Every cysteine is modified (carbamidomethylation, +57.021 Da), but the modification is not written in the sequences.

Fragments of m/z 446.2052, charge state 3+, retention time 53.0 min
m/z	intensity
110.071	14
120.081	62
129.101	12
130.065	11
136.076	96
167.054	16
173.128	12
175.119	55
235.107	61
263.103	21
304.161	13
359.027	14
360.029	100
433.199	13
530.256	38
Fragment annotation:
immonium F	120.081
y1	175.119
a2	235.107
b2	263.103
y2	304.161
y3	433.199
y4	530.256
Best hit: DFASIDSAPEER 90%
Modified residues: none
Intensity explained: 49%
Cleavages seen: 5 of 11
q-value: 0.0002
Observed mass: 1335.594 Da
Order not fixed by the main ion series: D1-F2, A3-A8

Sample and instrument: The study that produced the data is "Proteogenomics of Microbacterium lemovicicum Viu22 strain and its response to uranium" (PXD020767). Organism(s): Microbacterium sp. LEw-1055. Recorded for this sample: strain: Viu22. Proteins were cut into peptides with trypsin. Data acquired on Q Exactive HF.